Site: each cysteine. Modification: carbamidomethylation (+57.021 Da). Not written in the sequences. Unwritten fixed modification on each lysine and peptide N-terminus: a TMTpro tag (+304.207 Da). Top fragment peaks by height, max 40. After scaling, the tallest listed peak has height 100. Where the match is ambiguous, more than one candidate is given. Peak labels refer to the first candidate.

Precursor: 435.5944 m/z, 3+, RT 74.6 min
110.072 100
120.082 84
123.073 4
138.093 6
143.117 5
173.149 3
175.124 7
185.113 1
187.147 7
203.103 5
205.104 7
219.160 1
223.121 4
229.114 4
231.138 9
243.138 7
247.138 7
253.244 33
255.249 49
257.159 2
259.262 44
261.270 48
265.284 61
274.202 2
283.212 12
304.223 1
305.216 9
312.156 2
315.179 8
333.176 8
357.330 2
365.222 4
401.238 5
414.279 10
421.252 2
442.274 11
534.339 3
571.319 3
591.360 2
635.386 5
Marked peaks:
imm. H: 110.072
imm. F: 120.082
y2-17: 257.159
tag ion: 305.216
a1: 414.279
y3: 421.252
b1: 442.274
y4: 534.339
b2: 571.319
y5: 635.386
Ranked matches:
1) HEVTIFVR (prob. 50%)

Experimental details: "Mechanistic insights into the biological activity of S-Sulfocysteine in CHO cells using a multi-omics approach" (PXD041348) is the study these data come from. Sample species: Cricetulus griseus. Conditions of this sample: run type: fraction series; strain: CHO-K1 GS; material: cells; extract: tryptic peptides, high pH reversed-phase fraction; fraction: fraction 3. Digest: trypsin. Acquired on timsTOF Pro.